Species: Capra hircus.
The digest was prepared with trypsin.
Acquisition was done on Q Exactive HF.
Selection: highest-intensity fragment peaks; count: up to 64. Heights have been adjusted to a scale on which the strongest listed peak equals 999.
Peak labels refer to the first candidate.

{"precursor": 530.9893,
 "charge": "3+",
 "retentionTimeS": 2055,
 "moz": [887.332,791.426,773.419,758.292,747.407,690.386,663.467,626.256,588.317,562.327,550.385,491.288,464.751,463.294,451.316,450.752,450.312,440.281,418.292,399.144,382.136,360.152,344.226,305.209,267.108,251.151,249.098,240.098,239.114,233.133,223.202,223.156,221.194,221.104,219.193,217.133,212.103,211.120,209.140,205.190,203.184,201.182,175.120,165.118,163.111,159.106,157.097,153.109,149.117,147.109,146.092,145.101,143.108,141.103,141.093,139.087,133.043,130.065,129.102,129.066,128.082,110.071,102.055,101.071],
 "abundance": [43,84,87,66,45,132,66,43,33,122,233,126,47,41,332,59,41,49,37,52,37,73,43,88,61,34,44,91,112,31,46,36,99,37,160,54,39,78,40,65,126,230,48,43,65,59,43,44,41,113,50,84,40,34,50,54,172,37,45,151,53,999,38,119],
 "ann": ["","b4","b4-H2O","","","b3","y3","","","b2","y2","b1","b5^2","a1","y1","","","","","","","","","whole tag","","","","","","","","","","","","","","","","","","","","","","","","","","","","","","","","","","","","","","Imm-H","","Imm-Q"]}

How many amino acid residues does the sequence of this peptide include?
The peptide is 8 residues long.

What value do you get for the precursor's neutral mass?
The value is 1589.946 Da, the product of (m/z − 1.00728) and 3.

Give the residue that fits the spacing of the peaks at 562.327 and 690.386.
A difference of 128.059 is observed; it matches glutamine (Q), residue mass 128.059.

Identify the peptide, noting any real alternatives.
1. (itraq8)-WAQTHLVK(itraq8) | 0.99

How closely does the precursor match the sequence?
The calculated m/z is 530.9907, so the error is -2.7 ppm.

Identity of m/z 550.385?
At m/z 550.385 the ion is y2, which denotes the last 2 residues (VK), charge 1+.

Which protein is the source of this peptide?
Alpha-mannosidase (A0A8C2SJY6), residues 665 to 672 (other genes whose proteins hold it: 2).